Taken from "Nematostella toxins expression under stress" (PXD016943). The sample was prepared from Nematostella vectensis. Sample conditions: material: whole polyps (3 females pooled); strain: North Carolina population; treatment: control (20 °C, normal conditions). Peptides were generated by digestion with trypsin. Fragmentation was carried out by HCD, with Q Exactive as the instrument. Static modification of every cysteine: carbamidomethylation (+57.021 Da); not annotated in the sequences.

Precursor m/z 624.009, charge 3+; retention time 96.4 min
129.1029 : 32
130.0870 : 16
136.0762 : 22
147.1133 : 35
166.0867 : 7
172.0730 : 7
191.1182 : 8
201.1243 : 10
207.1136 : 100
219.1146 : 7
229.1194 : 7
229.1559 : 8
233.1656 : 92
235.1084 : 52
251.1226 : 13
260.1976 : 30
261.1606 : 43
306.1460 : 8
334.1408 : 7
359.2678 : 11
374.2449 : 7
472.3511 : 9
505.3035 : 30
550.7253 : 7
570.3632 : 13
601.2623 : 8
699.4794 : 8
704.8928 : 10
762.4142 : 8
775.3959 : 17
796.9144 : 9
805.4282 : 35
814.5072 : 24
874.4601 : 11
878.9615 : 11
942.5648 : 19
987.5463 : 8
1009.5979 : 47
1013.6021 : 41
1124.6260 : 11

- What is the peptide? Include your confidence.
  IFSNGNLDPWRPGGVLK
Confidence: 99%
Alternatives: none

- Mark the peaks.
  {"y1 +K": 147.1133, "y2 +L": 260.1976, "y3 +V": 359.2678, "y6 +PGG": 570.3632, "y9 +PWR": 1009.5979, "y9++": 505.3035, "y10 +D": 1124.6260, "y13++ +GNL": 704.8928, "y15++ +SN": 805.4282, "y16++ +F": 878.9615, "b2 +IF": 261.1606, "y1-H2O": 129.1029, "y1-NH3": 130.0870, "a2": 233.1656, "int(NG)": 172.0730, "int(LD-CO)": 201.1243, "int(FS-CO)": 207.1136, "int(LD)": 229.1194, "int(FS)": 235.1084}

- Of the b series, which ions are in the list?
  b2.